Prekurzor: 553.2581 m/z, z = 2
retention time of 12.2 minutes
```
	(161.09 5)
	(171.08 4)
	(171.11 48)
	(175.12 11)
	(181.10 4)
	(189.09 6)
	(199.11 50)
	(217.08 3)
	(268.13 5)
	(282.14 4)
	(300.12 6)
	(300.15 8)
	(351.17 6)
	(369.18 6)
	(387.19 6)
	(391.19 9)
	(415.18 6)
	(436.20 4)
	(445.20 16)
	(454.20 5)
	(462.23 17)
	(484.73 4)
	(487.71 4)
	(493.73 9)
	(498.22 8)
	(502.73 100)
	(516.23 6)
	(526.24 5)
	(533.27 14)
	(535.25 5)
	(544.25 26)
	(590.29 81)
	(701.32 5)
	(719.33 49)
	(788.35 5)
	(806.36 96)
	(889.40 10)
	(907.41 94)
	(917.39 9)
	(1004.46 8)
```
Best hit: TPTSEGAASER
Certainty: confident, 99%
Other possibilities: none in contention
Molecular formula: C43H72N14O20
Observed mass: 1104.502 Da
Residues the ladder does not order: S9-E10
Annotation:
```
	(161.09 5) internal TS-CO
	(171.08 4) internal TS-H2O
	(171.11 48) a2
	(175.12 11) y1
	(181.10 4) b2-H2O
	(189.09 6) internal TS
	(199.11 50) b2
	(217.08 3) internal SE
	(268.13 5) none
	(282.14 4) b3-H2O
	(300.12 6) none
	(300.15 8) b3
	(351.17 6) y7-H2O++
	(369.18 6) b4-H2O
	(387.19 6) b4
	(391.19 9) y3
	(415.18 6) internal PTSE
	(436.20 4) none
	(445.20 16) y4-NH3
	(454.20 5) y9++
	(462.23 17) y4
	(484.73 4) none
	(487.71 4) none
	(493.73 9) y10-H2O++
	(498.22 8) b5-H2O
	(502.73 100) y10++
	(516.23 6) b5
	(526.24 5) none
	(533.27 14) y5
	(535.25 5) none
	(544.25 26) precursor-H2O++
	(590.29 81) y6
	(701.32 5) y7-H2O
	(719.33 49) y7
	(788.35 5) y8-H2O
	(806.36 96) y8
	(889.40 10) y9-H2O
	(907.41 94) y9
	(917.39 9) none
	(1004.46 8) y10
```

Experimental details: Recorded for this sample: run type: standard. Which fragmentation method? HCD. No biological sample was used; the peptides were synthesised.